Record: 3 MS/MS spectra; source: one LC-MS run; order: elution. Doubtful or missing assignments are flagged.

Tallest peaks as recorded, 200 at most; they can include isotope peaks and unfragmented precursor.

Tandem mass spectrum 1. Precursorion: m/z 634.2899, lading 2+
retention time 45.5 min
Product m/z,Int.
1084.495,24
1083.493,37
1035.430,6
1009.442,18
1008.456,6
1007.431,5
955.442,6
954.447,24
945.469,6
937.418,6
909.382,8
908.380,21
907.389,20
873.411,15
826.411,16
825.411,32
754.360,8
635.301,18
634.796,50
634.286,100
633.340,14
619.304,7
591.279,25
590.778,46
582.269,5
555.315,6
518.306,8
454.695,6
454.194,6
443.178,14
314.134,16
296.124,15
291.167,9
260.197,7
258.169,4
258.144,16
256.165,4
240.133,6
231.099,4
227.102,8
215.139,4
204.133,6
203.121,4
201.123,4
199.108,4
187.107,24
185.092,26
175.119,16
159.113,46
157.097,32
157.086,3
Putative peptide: no reliable match

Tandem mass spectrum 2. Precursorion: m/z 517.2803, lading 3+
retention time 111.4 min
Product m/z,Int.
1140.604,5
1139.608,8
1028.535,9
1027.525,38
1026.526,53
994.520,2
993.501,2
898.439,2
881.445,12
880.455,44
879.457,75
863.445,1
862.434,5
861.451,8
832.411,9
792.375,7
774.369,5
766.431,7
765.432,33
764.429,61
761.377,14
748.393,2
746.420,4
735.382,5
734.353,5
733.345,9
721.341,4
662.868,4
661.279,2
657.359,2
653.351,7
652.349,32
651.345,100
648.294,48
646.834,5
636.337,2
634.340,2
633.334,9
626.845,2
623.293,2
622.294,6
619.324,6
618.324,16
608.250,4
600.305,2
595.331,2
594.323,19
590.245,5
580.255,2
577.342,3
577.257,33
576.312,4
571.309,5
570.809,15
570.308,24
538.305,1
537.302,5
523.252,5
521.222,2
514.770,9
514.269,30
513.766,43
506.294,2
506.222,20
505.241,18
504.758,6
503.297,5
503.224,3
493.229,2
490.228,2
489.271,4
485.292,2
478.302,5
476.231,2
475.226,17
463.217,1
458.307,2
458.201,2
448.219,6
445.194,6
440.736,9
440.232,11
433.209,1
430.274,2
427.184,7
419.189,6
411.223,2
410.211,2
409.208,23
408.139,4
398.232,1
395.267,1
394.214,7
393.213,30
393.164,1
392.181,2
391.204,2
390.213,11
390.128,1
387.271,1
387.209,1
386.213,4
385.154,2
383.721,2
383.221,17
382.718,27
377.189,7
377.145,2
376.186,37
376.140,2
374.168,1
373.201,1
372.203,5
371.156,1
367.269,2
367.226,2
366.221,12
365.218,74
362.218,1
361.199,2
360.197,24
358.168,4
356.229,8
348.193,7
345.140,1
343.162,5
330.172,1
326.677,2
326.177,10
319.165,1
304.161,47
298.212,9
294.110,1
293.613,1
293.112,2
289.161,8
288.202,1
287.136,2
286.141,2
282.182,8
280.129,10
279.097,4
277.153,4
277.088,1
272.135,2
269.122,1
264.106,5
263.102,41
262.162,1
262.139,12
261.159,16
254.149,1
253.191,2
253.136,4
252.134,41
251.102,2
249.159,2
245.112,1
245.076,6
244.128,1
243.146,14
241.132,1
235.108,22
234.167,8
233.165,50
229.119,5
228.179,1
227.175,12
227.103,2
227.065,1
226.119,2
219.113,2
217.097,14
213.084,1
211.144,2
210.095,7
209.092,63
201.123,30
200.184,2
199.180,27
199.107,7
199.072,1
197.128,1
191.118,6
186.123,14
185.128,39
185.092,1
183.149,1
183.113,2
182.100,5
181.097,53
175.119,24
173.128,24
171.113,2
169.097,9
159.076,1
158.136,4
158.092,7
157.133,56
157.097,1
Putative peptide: no reliable match
Several fragments fit a peptide of similar m/z: SLEDYLAIAASDER (3+, m/z 518.25): y1 175.119, b2 201.123, y2 304.161, y3 419.189, b4 445.194, y4 506.222, y5 577.257, y6 648.294, b6 721.341, y7 761.377, b7 792.375, y8 832.411

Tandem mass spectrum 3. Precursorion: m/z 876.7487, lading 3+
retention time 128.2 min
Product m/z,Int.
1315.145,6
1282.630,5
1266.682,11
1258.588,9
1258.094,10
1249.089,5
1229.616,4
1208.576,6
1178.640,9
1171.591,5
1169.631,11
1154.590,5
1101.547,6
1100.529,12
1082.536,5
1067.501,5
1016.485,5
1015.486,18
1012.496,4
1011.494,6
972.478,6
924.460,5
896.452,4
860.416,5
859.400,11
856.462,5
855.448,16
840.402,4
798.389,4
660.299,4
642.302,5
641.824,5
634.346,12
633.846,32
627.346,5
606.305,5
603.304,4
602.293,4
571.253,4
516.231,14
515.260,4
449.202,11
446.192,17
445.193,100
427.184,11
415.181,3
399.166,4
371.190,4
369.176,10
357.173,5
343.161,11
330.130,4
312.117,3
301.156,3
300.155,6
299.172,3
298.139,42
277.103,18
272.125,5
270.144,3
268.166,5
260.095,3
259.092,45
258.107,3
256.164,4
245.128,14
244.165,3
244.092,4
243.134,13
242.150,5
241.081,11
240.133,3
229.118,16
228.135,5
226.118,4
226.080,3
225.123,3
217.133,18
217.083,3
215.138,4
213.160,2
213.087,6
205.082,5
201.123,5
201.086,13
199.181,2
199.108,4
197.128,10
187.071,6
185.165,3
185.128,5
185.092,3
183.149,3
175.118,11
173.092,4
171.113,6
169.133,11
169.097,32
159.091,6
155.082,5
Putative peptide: unassigned

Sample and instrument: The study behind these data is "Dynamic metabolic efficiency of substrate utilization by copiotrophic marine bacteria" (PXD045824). Organisms in this study: Alteromonas macleodii and Ruegeria pomeroyi DSS-3. Sample conditions: strain: DSS-3; material: cells; medium: acetate. Proteolytic enzyme: trypsin. Spectra were acquired on Orbitrap Fusion.